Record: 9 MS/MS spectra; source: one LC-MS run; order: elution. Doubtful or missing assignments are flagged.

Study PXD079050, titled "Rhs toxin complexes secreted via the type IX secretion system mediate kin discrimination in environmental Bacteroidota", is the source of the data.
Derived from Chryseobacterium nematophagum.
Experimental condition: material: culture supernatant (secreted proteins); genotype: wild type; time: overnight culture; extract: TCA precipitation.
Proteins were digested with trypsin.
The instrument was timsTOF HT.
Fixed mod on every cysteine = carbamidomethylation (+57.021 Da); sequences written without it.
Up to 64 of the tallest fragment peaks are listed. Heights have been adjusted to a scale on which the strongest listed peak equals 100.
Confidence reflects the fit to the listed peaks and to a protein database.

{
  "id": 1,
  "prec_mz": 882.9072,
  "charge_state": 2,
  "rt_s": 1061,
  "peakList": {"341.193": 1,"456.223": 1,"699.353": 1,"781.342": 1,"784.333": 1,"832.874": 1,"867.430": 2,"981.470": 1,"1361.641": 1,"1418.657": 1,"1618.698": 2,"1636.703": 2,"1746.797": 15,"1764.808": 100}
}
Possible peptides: {"GTSTGGHWNPAKDDHGK": "highly likely, 90%"}
Chemical formula: C74H109N25O26; Bond coverage: 9 of 16; From protein: Superoxide dismutase family protein (D1631_03185, A0A3M7TDQ3); Position in protein: 77-93; Protein's organism: Chryseobacterium nematophagum; Peptide ends: one end was not made by the enzyme
Identified fragments: y3 = 341.19; y4 = 456.22; y6 = 699.35; b15(2+) = 781.34; b8 = 784.33; y8 = 867.43; y9 = 981.47; y12 = 1361.64; y13 = 1418.66; b16 = 1618.70; precursor = 1764.81

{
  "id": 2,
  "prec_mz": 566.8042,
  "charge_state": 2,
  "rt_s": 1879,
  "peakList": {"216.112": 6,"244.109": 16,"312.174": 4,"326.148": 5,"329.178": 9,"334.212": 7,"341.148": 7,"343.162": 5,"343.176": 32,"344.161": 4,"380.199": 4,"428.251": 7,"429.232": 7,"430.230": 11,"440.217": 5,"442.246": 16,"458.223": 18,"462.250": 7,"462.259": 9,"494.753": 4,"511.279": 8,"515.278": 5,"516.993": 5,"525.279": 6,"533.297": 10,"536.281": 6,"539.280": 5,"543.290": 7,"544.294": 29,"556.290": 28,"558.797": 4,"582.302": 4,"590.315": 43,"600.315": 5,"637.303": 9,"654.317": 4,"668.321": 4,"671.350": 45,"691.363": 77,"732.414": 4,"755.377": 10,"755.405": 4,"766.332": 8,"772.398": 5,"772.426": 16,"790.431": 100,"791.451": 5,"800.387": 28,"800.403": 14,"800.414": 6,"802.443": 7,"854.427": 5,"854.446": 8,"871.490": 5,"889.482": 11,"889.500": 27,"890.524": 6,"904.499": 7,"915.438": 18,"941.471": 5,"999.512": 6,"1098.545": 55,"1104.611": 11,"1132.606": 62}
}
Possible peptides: no reliable match

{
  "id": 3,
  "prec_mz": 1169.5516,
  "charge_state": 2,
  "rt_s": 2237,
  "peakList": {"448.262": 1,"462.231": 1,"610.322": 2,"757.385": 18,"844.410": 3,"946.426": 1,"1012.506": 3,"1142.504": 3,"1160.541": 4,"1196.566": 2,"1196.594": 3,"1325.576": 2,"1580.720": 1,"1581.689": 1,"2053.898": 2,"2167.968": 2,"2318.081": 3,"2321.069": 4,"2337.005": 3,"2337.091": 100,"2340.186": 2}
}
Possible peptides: {"GILYYN(+0.98)DSTNPSPASPPTASER": "about even, 60%", "GILYYNDSTN(+0.98)PSPASPPTASER": "less likely, 20%"}
The peaks do not settle the modification site.
From protein: T9SS C-terminal target domain-containing protein (D1632_17425, A0A3M7L956); Position in protein: 446-467; Protein's organism: Chryseobacterium nematophagum
Identified fragments for the leading candidate: y4 = 462.23; b5 = 610.32; y7 = 757.39; y8 = 844.41; y18(2+) = 946.43; y10 = 1012.51; b10 = 1142.50; precursor-H2O(2+) = 1160.54; y12 = 1196.59; b15 = 1581.69; y20 = 2167.97

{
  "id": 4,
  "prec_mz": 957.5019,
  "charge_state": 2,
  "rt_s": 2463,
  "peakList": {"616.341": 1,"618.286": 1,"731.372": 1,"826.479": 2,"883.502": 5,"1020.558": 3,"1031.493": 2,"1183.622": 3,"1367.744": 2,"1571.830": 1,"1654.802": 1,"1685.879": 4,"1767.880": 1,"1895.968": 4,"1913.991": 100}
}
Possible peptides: {"IDNGFAIYHGPINQNLK": "almost certain, 99%"}
Chemical formula: C87H132N24O25; Bond coverage: 11 of 16; From protein: 1-phosphatidylinositol phosphodiesterase (D1632_04085, A0A3M7LGE2); Position in protein: 111-127; Protein's organism: Chryseobacterium nematophagum; Peptide ends: one end was not made by the enzyme
Identified fragments: y5 = 616.34; b6 = 618.29; b7 = 731.37; y7 = 826.48; y8 = 883.50; y9 = 1020.56; b9 = 1031.49; y10 = 1183.62; y12 = 1367.74; y14 = 1571.83; b15 = 1654.80; y15 = 1685.88; b16 = 1767.88; precursor = 1913.99

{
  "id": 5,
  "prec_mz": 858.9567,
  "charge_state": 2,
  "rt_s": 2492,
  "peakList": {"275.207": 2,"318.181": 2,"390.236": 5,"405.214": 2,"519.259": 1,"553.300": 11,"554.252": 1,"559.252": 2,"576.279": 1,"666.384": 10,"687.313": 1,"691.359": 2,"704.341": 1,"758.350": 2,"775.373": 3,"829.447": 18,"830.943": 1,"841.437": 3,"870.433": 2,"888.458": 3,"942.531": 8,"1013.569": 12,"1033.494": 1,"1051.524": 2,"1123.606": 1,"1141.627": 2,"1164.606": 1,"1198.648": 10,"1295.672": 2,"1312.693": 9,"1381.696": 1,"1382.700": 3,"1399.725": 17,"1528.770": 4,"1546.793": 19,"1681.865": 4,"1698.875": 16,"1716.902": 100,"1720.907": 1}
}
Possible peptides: {"GLFSNGQAIYLYDKK": "almost certain, 99%"}
Chemical formula: C80H121N19O23; Bond coverage: 12 of 14; Peptide ends: one end was not made by the enzyme
Identified fragments: y2 = 275.21; b3 = 318.18; y3 = 390.24; b4 = 405.21; b5 = 519.26; y4 = 553.30; b6-NH3 = 559.25; b6 = 576.28; y5 = 666.38; b7-NH3 = 687.31; y12-H2O(2+) = 691.36; b7 = 704.34; b8-NH3 = 758.35; b8 = 775.37; y6 = 829.45; b9 = 888.46; y7 = 942.53; y8 = 1013.57; b10 = 1051.52; y9 = 1141.63; b11 = 1164.61; y10 = 1198.65; y11-NH3 = 1295.67; y11 = 1312.69; y12-NH3 = 1382.70; y12 = 1399.73; y13-H2O = 1528.77; y13 = 1546.79; precursor = 1716.90

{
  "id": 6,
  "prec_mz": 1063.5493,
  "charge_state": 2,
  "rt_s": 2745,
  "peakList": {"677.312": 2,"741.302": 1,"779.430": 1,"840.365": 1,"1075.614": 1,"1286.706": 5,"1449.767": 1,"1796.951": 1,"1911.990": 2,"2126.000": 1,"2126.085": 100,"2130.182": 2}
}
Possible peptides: {"VDDFSLYPNPAKNELYLK": "highly likely, 90%"}
Chemical formula: C99H148N22O30; Bond coverage: 6 of 17; From protein: Aminopeptidase N (D1632_13225, A0A3M7L965); Position in protein: 571-588; Protein's organism: Chryseobacterium nematophagum; Peptide ends: one end was not made by the enzyme
Identified fragments: b6 = 677.31; y6 = 779.43; b7 = 840.37; y9 = 1075.61; y11 = 1286.71; y12 = 1449.77; y15 = 1796.95; y16 = 1911.99; precursor = 2126.09

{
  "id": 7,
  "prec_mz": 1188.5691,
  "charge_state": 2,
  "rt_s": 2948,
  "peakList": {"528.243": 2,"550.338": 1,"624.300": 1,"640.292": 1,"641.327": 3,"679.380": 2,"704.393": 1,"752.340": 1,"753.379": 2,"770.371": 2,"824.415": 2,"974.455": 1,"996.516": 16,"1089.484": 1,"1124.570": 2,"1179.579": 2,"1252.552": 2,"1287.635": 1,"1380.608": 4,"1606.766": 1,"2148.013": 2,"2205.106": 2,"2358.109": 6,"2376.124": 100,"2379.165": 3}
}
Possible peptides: {"IDNGQIEGFDYQPGYEYVLR": "almost certain, 99%"}
Chemical formula: C108H154N26O35; Bond coverage: 10 of 19; From protein: DUF4377 domain-containing protein (D1632_13640, A0A3M7LC77); Position in protein: 23-42; Protein's organism: Chryseobacterium nematophagum; Peptide ends: one end was not made by the enzyme
Identified fragments: b5 = 528.24; y4 = 550.34; b6-NH3 = 624.30; b6 = 641.33; y5 = 679.38; b7 = 770.37; b9 = 974.46; y8 = 996.52; b10 = 1089.48; y9 = 1124.57; b11 = 1252.55; y10 = 1287.64; b12 = 1380.61; y13 = 1606.77; y18 = 2148.01; precursor = 2376.12

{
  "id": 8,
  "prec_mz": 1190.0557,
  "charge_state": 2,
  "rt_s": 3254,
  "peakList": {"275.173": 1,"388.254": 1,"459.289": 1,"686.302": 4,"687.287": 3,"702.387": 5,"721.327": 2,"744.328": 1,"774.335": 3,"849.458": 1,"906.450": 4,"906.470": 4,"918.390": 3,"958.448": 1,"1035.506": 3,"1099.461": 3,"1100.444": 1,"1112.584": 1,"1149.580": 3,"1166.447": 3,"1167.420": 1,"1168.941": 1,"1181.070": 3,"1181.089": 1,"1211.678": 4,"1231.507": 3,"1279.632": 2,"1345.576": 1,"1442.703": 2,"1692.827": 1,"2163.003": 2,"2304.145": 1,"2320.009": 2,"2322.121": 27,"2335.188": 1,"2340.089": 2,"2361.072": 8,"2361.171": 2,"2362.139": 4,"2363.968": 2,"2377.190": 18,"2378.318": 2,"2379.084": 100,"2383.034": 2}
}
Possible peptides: {"TDAAAQQSYYMIEGFNEALQK as its M+1 isotope": "about even, 60%", "TDAAAQ(+0.98)QSYYMIEGFNEALQK": "less likely, 15%", "TDAAAQQ(+0.98)SYYMIEGFNEALQK": "less likely, 15%"}
From protein: Uncharacterized protein (D1632_15750, A0A3M7LAF3); Position in protein: 174-194; Protein's organism: Chryseobacterium nematophagum
Identified fragments for the leading candidate: y2 = 275.17; y3 = 388.25; y4 = 459.29; b7 = 686.30; y6 = 702.39; y7 = 849.46; y8 = 906.47; b9-H2O = 918.39; y9 = 1035.51; b10 = 1099.46; y11 = 1279.63; y12 = 1442.70; y14 = 1692.83

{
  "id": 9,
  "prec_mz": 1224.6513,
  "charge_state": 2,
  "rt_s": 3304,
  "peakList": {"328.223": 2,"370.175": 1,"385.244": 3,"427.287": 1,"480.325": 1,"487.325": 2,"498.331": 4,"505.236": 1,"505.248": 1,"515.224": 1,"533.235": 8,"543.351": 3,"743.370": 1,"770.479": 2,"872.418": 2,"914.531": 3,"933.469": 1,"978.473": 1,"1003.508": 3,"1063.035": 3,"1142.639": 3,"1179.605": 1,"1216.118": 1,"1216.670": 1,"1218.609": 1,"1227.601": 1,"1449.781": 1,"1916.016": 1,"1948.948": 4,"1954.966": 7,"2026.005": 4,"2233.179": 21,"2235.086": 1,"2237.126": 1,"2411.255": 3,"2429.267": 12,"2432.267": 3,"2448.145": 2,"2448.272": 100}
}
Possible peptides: {"TNPGYPIEYTAVN(+0.98)IGSNLPVTVK": "highly likely, 85%"}
Chemical formula: C111H174N26O36; Bond coverage: 9 of 22
Identified fragments: b4 = 370.18; b5-H2O = 515.22; b5 = 533.24; y5 = 543.35; b7 = 743.37; y7 = 770.48; b8 = 872.42; y9 = 914.53; y11 = 1142.64; precursor-NH3(2+) = 1216.12; y18 = 1916.02; y21 = 2233.18; precursor = 2448.27